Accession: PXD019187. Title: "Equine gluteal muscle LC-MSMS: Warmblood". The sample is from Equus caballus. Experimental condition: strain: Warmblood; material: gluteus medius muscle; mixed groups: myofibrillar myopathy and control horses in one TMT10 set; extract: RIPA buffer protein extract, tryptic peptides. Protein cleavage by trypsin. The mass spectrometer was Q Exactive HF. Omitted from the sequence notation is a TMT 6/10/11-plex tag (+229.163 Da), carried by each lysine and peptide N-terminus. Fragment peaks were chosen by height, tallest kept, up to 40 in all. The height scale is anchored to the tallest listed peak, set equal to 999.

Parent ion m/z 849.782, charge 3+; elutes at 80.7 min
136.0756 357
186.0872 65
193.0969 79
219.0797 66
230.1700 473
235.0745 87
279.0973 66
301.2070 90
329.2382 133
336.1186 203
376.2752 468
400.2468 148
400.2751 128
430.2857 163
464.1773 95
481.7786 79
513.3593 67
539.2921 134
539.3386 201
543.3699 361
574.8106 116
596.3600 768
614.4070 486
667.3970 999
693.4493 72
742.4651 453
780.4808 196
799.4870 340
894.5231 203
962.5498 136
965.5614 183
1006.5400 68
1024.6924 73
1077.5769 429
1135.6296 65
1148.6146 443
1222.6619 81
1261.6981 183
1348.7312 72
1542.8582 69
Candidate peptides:
- VTIAQGYDALSSM[+15.9949]ANIAGYK, probability 99%
Modifications: oxidation on M13; Chemical formula: C107[13C]8H185N25[15N]2O35S; Theoretical neutral mass: 2546.3456 Da; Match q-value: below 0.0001; Precursor neutral mass: 2546.324 Da
Peaks accounted for: 667.40 [y4], 596.36 [y3], 614.41 [b4], 230.17 [intact tag], 376.28 [y1], 742.47 [b5], 1148.61 [b9], 1077.58 [b8], 543.37 [b3], 136.08 [Y immonium], 799.49 [b6], 336.12 [int GYD], 894.52 [y6], 539.34 [y2], 780.48 [y5], 965.56 [y7], 1261.70 [b10], 430.29 [b2], 962.55 [b7], 329.24 [b1], 464.18 [int QGYD], 235.07 [int SM[+15.9949]], 1222.66 [y10-64], 1348.73 [b11], 219.08 [int M[+15.9949]A], 279.10 [int YD], 186.09 [int QG], 1135.63 [y9-64]